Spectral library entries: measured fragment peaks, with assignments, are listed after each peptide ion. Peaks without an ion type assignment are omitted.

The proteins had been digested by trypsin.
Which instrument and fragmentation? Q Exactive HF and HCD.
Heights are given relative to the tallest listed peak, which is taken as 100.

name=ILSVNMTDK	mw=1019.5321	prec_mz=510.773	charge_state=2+
|| mass || RA (%) || ion ||
|| 72.081 || 6 || imm V ||
|| 74.060 || 3 || imm T ||
|| 84.081 || 13 || imm K-NH3 ||
|| 86.097 || 100 || imm L/I ||
|| 129.102 || 13 || y1-H2O ||
|| 130.086 || 7 || y1-NH3 ||
|| 147.112 || 18 || y1 ||
|| 173.128 || 3 || internal LS-CO ||
|| 199.180 || 61 || a2 ||
|| 201.122 || 2 || internal LS ||
|| 227.175 || 19 || b2 ||
|| 246.091 || 2 || internal NM ||
|| 262.139 || 6 || y2 ||
|| 301.150 || 4 || internal SVN ||
|| 314.204 || 3 || b3 ||
|| 363.185 || 10 || y3 ||
|| 494.227 || 5 || y4 ||
|| 608.266 || 8 || y5 ||
|| 707.331 || 7 || y6 ||
|| 776.349 || 4 || y7-H2O ||
|| 777.339 || 3 || y7-NH3 ||
|| 794.368 || 73 || y7 ||
|| 889.440 || 4 || y8-H2O ||
|| 907.447 || 16 || y8 ||
Estimated confidence: 99%

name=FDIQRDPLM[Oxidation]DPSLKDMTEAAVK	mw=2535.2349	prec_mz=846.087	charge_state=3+
|| mass || RA (%) || ion ||
|| 120.081 || 15 || imm F ||
|| 129.102 || 30 || y1-H2O ||
|| 130.086 || 13 || y1-NH3 ||
|| 147.112 || 30 || y1 ||
|| 246.179 || 23 || y2 ||
|| 263.101 || 9 || b2 ||
|| 317.219 || 10 || y3 ||
|| 388.254 || 11 || y4 ||
|| 553.294 || 13 || y10++ ||
|| 645.341 || 100 || y12++ ||
|| 775.373 || 37 || b6 ||
|| 864.406 || 27 || y8 ||
|| 881.437 || 10 || y16++ ||
|| 985.494 || 17 || b8 ||
|| 992.503 || 21 || y9 ||
|| 1001.455 || 9 || b17-H2O++ ||
|| 1132.534 || 13 || b9 ||
|| 1183.565 || 58 || b10-CH4SO ||
|| 1247.568 || 88 || b10 ||
|| 1544.719 || 9 || b13 ||
Estimated confidence: 99%

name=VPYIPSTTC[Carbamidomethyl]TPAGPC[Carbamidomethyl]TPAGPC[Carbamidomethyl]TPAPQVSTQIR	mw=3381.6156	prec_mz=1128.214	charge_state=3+
|| mass || RA (%) || ion ||
|| 258.088 || 9 || internal PC[Carbamidomethyl] ||
|| 261.122 || 5 || internal PY ||
|| 315.112 || 7 || internal GPC[Carbamidomethyl] ||
|| 359.136 || 9 || internal C[Carbamidomethyl]TP ||
|| 360.186 || 11 || b3 ||
|| 374.203 || 5 || internal PYI ||
|| 416.155 || 6 || internal GPC[Carbamidomethyl]T ||
|| 464.760 || 18 || y8++ ||
|| 473.272 || 19 || b4 ||
|| 548.801 || 5 || y10++ ||
|| 584.245 || 18 || internal PAGPC[Carbamidomethyl]T ||
|| 604.336 || 21 || y5 ||
|| 703.405 || 10 || y6 ||
|| 727.867 || 17 || y13++ ||
|| 756.372 || 14 || y14++ ||
|| 840.423 || 37 || y16++ ||
|| 890.948 || 6 || y17++ ||
|| 891.442 || 7 || y17++ iso1 ||
|| 928.519 || 54 || y8 ||
|| 1019.491 || 11 || b9 ||
|| 1047.995 || 9 || y20++ ||
|| 1096.607 || 100 || y10 ||
|| 1102.510 || 7 || b10-H2O ||
|| 1120.538 || 33 || b10 ||
|| 1132.036 || 11 || y22++ ||
|| 1197.645 || 13 || y11 ||
|| 1288.612 || 25 || b12 ||
|| 1345.651 || 27 || b13 ||
|| 1454.729 || 39 || y13 ||
|| 1511.767 || 34 || y14 ||
|| 1582.783 || 7 || y15 ||
|| 1679.843 || 60 || y16 ||
|| 1703.754 || 19 || b16 ||
|| 1780.859 || 6 || y17 ||
|| 1928.864 || 9 || b19 ||
Estimated confidence: 99%

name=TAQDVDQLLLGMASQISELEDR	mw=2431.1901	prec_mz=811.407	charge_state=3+
|| mass || RA (%) || ion ||
|| 175.119 || 27 || y1 ||
|| 244.094 || 10 || internal QD ||
|| 290.145 || 12 || y2 ||
|| 416.178 || 14 || b4 ||
|| 532.272 || 20 || y4 ||
|| 661.309 || 13 || y5 ||
|| 748.345 || 100 || y6 ||
|| 861.432 || 73 || y7 ||
|| 871.402 || 28 || b8 ||
|| 989.491 || 34 || y8 ||
|| 1076.511 || 50 || y9 ||
|| 1079.565 || 16 || b10-H2O ||
|| 1147.546 || 32 || y10 ||
|| 1335.605 || 46 || y12 ||
Estimated confidence: 99%